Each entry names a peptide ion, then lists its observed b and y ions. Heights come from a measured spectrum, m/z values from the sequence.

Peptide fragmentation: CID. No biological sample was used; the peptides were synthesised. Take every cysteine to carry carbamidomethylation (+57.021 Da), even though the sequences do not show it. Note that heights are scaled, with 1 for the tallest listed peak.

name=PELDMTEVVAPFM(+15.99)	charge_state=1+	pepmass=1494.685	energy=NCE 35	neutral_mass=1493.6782
peak_mz,Abundance,label
455.214,0.090,b4
481.212,0.040,y4
586.254,0.050,b5
679.348,0.020,y6
687.302,0.040,b6
808.391,0.010,y7
816.344,0.120,b7
915.413,0.350,b8
1014.481,0.450,b9
1040.479,0.030,y9
1085.518,1.000,b10
1182.571,0.030,b11
1329.640,0.150,b12

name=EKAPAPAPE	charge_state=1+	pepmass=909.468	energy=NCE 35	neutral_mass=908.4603
peak_mz,Abundance,label
329.182,0.050,b3
413.203,0.560,y4
426.235,0.160,b4
484.240,0.060,y5
497.272,0.320,b5
581.293,1.000,y6
594.325,0.020,b6
652.330,0.500,y7
665.362,0.380,b7
762.414,0.040,b8
780.425,0.150,y8

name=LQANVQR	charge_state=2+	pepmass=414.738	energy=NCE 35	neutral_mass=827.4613
peak_mz,Abundance,label
175.119,0.080,y1
242.150,0.380,b2
303.178,0.080,y2
313.187,0.080,b3
358.196,0.100,y6++
402.246,0.130,y3
427.230,0.020,b4
516.289,0.130,y4
526.298,0.020,b5
587.326,1.000,y5
654.357,0.020,b6
715.385,0.030,y6

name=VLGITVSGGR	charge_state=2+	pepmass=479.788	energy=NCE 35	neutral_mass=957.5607
peak_mz,Abundance,label
175.119,0.020,y1
213.160,0.280,b2
270.181,0.130,b3
288.659,0.010,y6++
289.162,0.120,y3
373.711,0.030,y8++
376.194,0.220,y4
383.265,0.300,b4
430.253,0.070,y9++
475.262,0.130,y5
576.310,0.960,y6
583.381,0.100,b6
670.413,0.050,b7
689.394,0.070,y7
746.416,1.000,y8
784.456,0.020,b9
859.500,0.020,y9

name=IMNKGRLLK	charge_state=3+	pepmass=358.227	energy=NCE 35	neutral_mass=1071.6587
peak_mz,Abundance,label
147.113,0.050,y1
244.138,0.020,b4++
245.132,0.050,b2
260.197,0.010,y2
293.705,0.030,y5++
350.700,0.040,b6++
373.281,0.210,y3
407.242,0.090,b7++
414.774,0.620,y7++
463.784,0.090,b8++
480.295,1.000,y8++
487.270,0.080,b4
529.382,0.010,y4
586.404,0.050,y5
700.392,0.020,b6
813.476,0.010,b7

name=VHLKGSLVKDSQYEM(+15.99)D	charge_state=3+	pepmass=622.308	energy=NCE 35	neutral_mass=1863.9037
peak_mz,Abundance,label
237.135,0.034,b2
281.080,0.115,y2
350.219,0.023,b3
410.123,0.046,y3
417.763,0.046,b8++
478.314,0.023,b4
481.811,0.080,b9++
516.203,0.023,y8++
535.335,0.023,b5
539.324,0.057,b10++
565.737,0.080,y9++
573.186,0.172,y4
582.840,0.092,b11++
646.870,0.207,b12++
694.306,0.011,y12++
701.245,0.023,y5
728.401,0.448,b13++
735.451,0.057,b7
758.353,0.023,y13++
788.277,0.023,y6
792.923,1.000,b14++
814.895,0.149,y14++
834.520,0.126,b8
866.440,0.322,b15++
883.425,0.011,y15++
903.304,0.034,y7
1031.399,0.023,y8

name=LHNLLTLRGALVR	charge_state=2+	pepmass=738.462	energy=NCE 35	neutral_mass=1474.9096
peak_mz,Abundance,label
251.150,0.535,b2
274.187,0.051,y2
346.708,0.020,b6++
365.193,0.444,b3
387.271,0.051,y3
392.761,0.141,y7++
443.285,0.040,y8++
458.309,0.071,y4
478.277,0.252,b4
481.301,0.020,b8++
499.827,0.051,y9++
509.811,0.020,b9++
515.330,0.556,y5
545.330,0.222,b10++
556.369,0.131,y10++
591.361,0.242,b5
601.872,0.232,b11++
613.391,0.384,y11++
651.406,0.232,b12++
671.431,0.071,y6
681.920,0.394,y12++
692.409,0.131,b6
784.515,0.071,y7
805.493,0.071,b7
885.563,0.121,y8
961.594,0.303,b8
998.647,0.121,y9
1018.616,0.040,b9
1089.653,0.121,b10
1111.731,0.051,y10
1202.737,0.242,b11
1225.774,0.081,y11
1301.805,1.000,b12

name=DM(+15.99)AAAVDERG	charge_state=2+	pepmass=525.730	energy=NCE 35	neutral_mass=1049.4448
peak_mz,Abundance,label
232.140,0.020,y2
263.070,0.250,b2
323.661,0.040,y6++
334.107,0.280,b3
361.183,0.180,y3
394.698,0.020,y8++
405.144,0.400,b4
468.216,0.100,y9++
476.210,1.000,y4
488.214,0.330,b9++
575.278,0.770,y5
646.315,0.730,y6
690.276,0.090,b7
717.353,0.360,y7
788.390,0.650,y8
819.319,0.030,b8

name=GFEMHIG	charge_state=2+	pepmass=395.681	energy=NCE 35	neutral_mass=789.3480
peak_mz,Abundance,label
189.123,0.020,y2
205.097,0.410,b2
293.636,0.020,y5++
326.182,0.060,y3
334.140,0.100,b3
358.165,0.050,b6++
367.171,0.050,y6++
457.223,0.320,y4
465.180,0.020,b4
586.265,1.000,y5
602.239,0.040,b5

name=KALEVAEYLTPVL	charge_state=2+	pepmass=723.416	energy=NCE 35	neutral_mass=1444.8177
peak_mz,Abundance,label
328.223,0.410,y3
429.271,0.130,y4
442.266,0.010,b4
541.334,0.080,b5
542.355,0.040,y5
559.808,0.030,b10++
608.335,0.110,b11++
612.372,0.040,b6
657.869,0.270,b12++
705.418,0.110,y6
741.414,0.120,b7
834.461,0.030,y7
904.477,0.070,b8
905.498,0.080,y8
1004.566,0.020,y9
1017.562,0.230,b9
1118.609,1.000,b10
1215.662,0.010,b11

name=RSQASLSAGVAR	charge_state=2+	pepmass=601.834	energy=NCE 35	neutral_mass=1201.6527
peak_mz,Abundance,label
175.119,0.094,y1
246.156,0.031,y2
345.224,0.062,y3
372.199,0.031,b3
402.246,0.062,y4
429.725,0.062,b9++
443.236,0.062,b4
473.283,0.125,y5
480.267,1.000,y10++
530.268,0.062,b5
560.315,0.125,y6
643.352,0.094,b6
673.399,0.062,y7
730.384,0.125,b7
760.431,0.156,y8
801.421,0.156,b8
831.468,0.188,y9
858.443,0.406,b9
957.511,0.344,b10
959.527,0.219,y10
1028.548,0.531,b11
1046.559,0.500,y11

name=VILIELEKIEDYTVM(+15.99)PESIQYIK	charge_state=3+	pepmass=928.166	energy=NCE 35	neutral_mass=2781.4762
peak_mz,Abundance,label
326.244,0.110,b3
423.260,0.050,y3
489.269,0.140,y8++
551.319,0.070,y4
562.786,0.180,y9++
568.370,0.030,b5
612.321,0.050,y10++
648.376,0.020,b11++
662.844,0.070,y11++
664.403,0.040,y5
681.455,0.020,b6
729.908,0.050,b12++
744.376,0.060,y12++
751.435,0.080,y6
780.432,0.120,b13++
801.890,0.050,y13++
810.497,0.060,b7
829.966,0.040,b14++
866.411,0.040,y14++
880.477,0.050,y7
903.484,0.530,b15++
938.592,0.020,b8
952.010,0.010,b16++
977.530,1.000,y8
987.000,0.020,y16++
1051.676,0.080,b9
1108.064,0.080,y18++
1116.590,0.020,b19++
1124.566,0.620,y9
1172.585,0.050,y19++
1180.719,0.210,b10
1223.634,0.080,y10
1229.127,0.050,y20++
1262.151,0.110,b21++
1285.669,0.030,y21++
1295.746,0.100,b11
1318.693,0.160,b22++
1324.682,0.040,y11
1458.809,0.140,b12
1559.857,0.040,b13
1658.925,0.080,b14
1805.961,0.080,b15